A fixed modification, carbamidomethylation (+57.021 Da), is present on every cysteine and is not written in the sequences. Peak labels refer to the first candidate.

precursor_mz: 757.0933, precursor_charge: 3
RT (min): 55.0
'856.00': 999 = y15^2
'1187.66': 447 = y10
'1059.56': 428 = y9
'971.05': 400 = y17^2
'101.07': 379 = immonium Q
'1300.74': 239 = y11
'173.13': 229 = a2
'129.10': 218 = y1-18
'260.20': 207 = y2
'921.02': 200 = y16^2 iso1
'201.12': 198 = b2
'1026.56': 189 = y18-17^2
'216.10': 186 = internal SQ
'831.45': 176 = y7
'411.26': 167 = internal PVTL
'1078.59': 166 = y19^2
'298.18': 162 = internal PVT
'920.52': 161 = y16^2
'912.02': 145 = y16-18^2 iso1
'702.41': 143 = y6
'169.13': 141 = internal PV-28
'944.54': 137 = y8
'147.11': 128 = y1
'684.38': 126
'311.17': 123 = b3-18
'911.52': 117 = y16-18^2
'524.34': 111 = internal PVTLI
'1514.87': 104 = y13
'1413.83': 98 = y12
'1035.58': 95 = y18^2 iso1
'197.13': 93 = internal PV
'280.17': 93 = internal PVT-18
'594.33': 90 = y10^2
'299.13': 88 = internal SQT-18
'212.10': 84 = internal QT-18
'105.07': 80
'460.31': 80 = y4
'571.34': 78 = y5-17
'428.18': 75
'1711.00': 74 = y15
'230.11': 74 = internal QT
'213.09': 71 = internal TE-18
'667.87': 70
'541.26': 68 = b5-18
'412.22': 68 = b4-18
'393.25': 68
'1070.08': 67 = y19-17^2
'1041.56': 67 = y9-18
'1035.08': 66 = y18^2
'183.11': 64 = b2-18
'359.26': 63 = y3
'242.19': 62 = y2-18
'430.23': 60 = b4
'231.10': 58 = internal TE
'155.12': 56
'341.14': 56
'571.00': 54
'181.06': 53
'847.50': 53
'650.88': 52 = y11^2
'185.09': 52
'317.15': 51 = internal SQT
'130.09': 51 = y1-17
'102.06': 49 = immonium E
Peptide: LSQTEPVTLIKDIENQTVLK
Confidence: 99%
PTMs: none
Molecular formula: C100H173N25O34
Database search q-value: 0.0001
Protein match: Titin (TTN, Q8WZ42)
Position in protein: 9577-9596
Organism: Homo sapiens
Observed mass: 2268.258 Da

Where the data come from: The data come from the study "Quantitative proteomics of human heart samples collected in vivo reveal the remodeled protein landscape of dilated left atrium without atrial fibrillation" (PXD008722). The sample is from Homo sapiens. Experimental condition: material: right atrium biopsy; clinical group: mitral valve regurgitation; fraction: 12. Cleaved with trypsin. Instrument: Q Exactive (fragmentation by HCD).